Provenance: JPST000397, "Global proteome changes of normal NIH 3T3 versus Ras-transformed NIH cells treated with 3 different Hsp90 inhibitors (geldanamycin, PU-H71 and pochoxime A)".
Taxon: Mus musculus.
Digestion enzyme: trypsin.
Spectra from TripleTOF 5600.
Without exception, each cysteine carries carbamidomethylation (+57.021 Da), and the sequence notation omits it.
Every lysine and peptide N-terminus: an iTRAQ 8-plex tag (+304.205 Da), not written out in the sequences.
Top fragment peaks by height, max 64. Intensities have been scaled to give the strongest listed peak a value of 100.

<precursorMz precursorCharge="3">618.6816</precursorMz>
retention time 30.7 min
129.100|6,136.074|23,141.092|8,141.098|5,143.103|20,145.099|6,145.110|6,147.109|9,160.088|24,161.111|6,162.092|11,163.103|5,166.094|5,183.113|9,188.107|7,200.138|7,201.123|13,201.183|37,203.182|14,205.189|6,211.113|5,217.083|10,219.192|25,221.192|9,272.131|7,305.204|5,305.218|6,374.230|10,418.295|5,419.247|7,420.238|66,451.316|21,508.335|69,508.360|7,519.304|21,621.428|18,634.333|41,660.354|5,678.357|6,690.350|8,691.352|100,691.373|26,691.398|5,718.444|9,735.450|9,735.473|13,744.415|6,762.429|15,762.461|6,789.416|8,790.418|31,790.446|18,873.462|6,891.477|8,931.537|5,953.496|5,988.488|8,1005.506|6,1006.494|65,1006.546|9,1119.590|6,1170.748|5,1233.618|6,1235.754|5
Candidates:
  DVDGVTDINLGK 99%
Chemical formula: C66[13C]14H136N20[15N]2O27 | Calculated mass: 1853.0356 Da | Intensity explained: 56% | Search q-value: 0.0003 | Source protein: Monofunctional C1-tetrahydrofolate synthase, mitochondrial (Mthfd1l, Q3V3R1) | Protein's organism: Mus musculus | Neutral mass: 1853.023 Da | Residues whose order the peaks leave open: none
Ions assigned: 183.113: int. VT-H2O; 201.123: int. VT; 217.083: int. TD; 420.238: b1; 451.316: y1; 508.335: y2; 519.304: b2; 621.428: y3; 634.333: b3; 691.352: b4; 718.444: y4-NH3; 735.473: y4; 762.429: a5; 790.418: b5; 873.462: b6-H2O; 891.477: b6; 988.488: b7-H2O; 1006.494: b7; 1119.590: b8; 1233.618: b9